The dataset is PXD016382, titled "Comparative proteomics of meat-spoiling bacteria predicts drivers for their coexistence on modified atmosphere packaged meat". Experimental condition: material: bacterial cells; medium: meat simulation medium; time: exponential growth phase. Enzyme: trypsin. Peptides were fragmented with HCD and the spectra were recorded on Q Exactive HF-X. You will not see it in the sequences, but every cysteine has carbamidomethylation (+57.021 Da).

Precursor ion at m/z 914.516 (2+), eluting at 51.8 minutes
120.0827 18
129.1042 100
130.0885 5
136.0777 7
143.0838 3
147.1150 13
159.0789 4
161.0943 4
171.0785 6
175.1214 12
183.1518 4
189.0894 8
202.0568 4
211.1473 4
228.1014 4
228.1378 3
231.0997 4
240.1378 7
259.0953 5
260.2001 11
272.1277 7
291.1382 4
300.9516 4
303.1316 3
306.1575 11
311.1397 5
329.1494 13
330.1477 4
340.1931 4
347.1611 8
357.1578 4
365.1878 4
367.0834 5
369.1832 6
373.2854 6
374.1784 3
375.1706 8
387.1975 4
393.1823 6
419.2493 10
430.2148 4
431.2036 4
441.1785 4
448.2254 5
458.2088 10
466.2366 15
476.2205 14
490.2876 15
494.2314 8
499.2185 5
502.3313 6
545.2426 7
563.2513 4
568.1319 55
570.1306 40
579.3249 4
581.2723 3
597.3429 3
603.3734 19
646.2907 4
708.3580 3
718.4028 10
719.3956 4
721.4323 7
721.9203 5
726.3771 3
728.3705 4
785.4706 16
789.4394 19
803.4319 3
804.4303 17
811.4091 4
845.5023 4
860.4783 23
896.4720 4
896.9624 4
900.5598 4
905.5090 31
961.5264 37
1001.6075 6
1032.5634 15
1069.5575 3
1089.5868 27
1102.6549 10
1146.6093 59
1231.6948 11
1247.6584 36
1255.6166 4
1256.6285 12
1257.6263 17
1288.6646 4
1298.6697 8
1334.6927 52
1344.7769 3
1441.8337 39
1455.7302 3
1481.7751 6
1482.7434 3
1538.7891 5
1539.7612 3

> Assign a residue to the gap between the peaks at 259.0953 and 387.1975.
That is a gap of 128.1022, so it matches lysine (K) (residue mass 128.0950).

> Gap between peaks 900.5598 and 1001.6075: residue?
They sit 101.0477 apart, and that matches threonine (T) (residue mass 101.0477).

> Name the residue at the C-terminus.
K = lysine.

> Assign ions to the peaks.
147.1150 y1
260.2001 y2
373.2854 y3
502.3313 y4
900.5598 y8
1001.6075 y9
1102.6549 y10
1231.6948 y11
1344.7769 y12
1441.8337 y13
785.4706 y14 2+
259.0953 b2
387.1975 b3
726.3771 b6
1455.7302 b13
728.3705 b13 2+
129.1042 y1-H2O
130.0885 y1-NH3
369.1832 b3-H2O
466.2366 b4-H2O
579.3249 b5-H2O
708.3580 b6-H2O
231.0997 a2
905.5090 prec-H2O 2+

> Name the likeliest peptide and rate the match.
{"EEKPIETTGELVEIIK": "near certain, 99%"}
Looks chimeric with: TSTGFSTGGATAADIALMR [z=2] - y1 175.1214, b2 189.0894, b4 347.1611, y3 419.2493, y4 490.2876, b5 494.2314, y5 603.3734, y6 718.4028, y7 789.4394, y8 860.4783, y9 961.5264, y10 1032.5634, y11 1089.5868, y12 1146.6093, y13 1247.6584, y14 1334.6927, y16 1538.7891